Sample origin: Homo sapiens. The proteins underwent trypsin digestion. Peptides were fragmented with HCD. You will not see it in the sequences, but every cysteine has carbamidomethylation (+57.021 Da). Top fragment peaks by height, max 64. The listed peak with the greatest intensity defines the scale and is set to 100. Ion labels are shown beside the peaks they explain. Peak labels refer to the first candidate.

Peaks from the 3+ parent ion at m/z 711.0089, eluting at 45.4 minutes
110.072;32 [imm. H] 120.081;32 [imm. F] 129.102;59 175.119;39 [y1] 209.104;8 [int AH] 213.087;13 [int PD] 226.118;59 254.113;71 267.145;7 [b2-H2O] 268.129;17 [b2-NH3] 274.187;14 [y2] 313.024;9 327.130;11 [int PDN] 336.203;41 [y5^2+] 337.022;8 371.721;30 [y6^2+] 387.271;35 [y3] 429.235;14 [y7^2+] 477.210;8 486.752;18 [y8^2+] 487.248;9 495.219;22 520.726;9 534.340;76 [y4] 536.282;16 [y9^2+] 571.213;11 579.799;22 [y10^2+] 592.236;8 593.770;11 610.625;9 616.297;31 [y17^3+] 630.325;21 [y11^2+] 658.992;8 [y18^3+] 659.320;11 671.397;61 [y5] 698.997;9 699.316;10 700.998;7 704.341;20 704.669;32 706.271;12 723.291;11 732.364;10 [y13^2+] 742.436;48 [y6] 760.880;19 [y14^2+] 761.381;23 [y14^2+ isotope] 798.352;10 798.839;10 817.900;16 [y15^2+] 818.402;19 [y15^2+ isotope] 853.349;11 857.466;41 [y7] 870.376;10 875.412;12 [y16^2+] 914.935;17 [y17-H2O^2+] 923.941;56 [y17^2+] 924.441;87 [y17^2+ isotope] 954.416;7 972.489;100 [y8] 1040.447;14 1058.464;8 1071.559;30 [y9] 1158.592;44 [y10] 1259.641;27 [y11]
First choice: (ac)-NKPDNGGFTSVDDAHFLVR (prob. 99%)
Modified residues: acetylation on the N-terminus
Formula: C93H139N27O31
Calculated mass: 2130.0130 Da
Error: -3.8 ppm
Backbone bonds with an ion: 17 of 18
Protein match: Histidine ammonia-lyase (HAL, P42357)
Residues: 38-56
Residues the ladder does not order: G7-F8